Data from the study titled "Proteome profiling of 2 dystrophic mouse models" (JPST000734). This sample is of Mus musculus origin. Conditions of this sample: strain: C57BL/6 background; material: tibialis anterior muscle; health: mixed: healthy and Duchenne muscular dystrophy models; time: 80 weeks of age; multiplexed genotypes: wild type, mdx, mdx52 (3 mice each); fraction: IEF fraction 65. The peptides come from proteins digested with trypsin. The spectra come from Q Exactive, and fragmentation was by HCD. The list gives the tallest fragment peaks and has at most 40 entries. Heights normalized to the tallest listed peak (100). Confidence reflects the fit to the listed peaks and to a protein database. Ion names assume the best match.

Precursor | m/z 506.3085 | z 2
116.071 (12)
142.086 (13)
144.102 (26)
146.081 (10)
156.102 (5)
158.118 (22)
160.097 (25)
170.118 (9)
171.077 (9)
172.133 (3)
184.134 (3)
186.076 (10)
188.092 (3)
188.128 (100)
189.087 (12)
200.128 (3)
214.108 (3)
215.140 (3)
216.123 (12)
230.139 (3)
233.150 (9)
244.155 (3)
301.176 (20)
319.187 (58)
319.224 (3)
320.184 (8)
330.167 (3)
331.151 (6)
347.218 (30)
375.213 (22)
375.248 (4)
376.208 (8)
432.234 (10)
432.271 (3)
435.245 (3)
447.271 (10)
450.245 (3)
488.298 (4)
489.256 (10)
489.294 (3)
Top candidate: no reliable match